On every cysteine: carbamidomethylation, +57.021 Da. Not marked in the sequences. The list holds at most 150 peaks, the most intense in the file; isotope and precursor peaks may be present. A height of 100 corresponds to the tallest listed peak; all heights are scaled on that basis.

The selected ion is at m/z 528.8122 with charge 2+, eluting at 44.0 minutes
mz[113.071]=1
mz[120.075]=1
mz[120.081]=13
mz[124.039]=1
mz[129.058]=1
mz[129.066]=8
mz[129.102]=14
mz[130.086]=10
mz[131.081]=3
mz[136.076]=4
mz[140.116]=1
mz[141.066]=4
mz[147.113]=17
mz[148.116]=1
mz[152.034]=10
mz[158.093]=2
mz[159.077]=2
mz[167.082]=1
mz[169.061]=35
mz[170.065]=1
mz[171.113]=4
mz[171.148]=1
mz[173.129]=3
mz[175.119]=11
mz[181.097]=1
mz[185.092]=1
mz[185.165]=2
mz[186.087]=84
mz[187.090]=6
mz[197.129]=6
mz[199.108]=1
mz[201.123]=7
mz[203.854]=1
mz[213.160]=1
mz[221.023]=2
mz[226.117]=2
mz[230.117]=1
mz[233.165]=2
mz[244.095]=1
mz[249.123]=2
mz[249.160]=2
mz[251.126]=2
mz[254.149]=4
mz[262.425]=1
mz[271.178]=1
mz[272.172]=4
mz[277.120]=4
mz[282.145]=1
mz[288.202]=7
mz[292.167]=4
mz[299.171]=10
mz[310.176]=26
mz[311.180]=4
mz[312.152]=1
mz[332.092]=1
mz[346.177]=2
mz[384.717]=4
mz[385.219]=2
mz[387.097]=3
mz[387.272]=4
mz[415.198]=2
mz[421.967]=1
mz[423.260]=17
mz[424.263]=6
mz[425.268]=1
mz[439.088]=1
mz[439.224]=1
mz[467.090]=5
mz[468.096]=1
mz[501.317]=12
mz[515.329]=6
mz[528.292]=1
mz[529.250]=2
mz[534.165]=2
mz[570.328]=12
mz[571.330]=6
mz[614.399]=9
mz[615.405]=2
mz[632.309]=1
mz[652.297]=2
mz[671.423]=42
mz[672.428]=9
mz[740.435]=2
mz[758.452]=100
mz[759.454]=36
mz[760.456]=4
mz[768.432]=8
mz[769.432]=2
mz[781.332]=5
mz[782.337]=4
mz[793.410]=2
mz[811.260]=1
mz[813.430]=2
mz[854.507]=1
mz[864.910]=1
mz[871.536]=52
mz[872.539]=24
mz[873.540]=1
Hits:
1. GQISGLNVLR (0.99)
Chemical formula: C45H81N15O14; Precursor error: +1.0 ppm; Explained intensity: 64%; Backbone bonds with an ion: 8 of 9; Species: Homo sapiens; Measured neutral mass: 1055.610 Da; Residues whose order the peaks leave open: G1-Q2
Marked peaks: 158.09 -> a2; 169.06 -> b2-17; 170.07 -> b2-17 isotope; 171.11 -> int GL; 173.13 -> int IS-28; 175.12 -> y1; 185.17 -> int VL-28; 186.09 -> b2; 187.09 -> b2 isotope; 201.12 -> int IS; 213.16 -> int VL; 271.18 -> a3; 282.15 -> b3-17; 288.20 -> y2; 299.17 -> b3; 387.27 -> y3; 501.32 -> y4; 614.40 -> y5; 615.41 -> y5 isotope; 671.42 -> y6; 672.43 -> y6 isotope; 740.44 -> y7-18; 758.45 -> y7; 759.45 -> y7 isotope; 760.46 -> y7 2nd isotope; 854.51 -> y8-17; 871.54 -> y8; 872.54 -> y8 isotope; 873.54 -> y8 2nd isotope

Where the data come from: The sample was taken from Homo sapiens. MS2 fragmentation method: HCD.